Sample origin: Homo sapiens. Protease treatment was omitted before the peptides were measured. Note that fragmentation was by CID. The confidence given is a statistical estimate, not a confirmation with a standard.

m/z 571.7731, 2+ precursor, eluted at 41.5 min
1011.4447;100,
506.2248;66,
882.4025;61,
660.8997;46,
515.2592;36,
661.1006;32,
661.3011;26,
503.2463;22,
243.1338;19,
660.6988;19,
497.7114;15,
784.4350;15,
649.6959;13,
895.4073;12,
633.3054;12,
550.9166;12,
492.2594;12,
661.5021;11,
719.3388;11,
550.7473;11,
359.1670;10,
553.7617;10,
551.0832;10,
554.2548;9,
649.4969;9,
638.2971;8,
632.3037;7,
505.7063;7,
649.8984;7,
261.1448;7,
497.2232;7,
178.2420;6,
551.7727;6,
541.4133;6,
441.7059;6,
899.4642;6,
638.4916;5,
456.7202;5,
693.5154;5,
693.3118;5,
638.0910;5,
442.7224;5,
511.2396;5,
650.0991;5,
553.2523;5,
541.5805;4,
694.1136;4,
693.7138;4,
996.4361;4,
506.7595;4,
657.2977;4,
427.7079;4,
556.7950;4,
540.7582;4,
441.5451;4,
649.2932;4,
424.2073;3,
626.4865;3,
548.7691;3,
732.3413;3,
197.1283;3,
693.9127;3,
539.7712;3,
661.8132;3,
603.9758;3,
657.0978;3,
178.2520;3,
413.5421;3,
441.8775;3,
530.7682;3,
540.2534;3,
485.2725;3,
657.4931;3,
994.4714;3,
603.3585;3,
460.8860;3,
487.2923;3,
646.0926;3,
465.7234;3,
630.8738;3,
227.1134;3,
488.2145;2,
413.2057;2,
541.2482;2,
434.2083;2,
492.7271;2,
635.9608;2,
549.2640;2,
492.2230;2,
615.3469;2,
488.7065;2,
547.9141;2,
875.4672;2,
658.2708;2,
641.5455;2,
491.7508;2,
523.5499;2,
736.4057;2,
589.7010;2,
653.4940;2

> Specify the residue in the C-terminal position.
Leucine or isoleucine (L/I)

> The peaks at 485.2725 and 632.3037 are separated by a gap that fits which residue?
The spacing comes out at 147.0312. That corresponds to methionine (M) with oxidation, residue mass 147.0354.

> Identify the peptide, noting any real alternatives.
#1 KLNEM[Oxidation]SYEL, 99%

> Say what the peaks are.
y2 +EL	261.14
y3 +Y	424.21
y4 +S	511.24
y5 +M[Oxidation]	658.27
b4	485.27
b5 +M[Oxidation]	632.30
b6 +S	719.34
b7 +Y	882.40
b7++	441.71
b8 +E	1011.44
b8++	506.22
y2-H2O	243.13
y8-H2O	996.44
b8-H2O++	497.22
b8-NH3++	497.71
precursor-CH4SO++	539.77

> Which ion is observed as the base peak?
Ion: b8. m/z: 1011.4447. Corresponds to the first 8 residues (KLNEMSYE), charge 1+.

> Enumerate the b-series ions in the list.
b4, b5, b6, b7 and b8.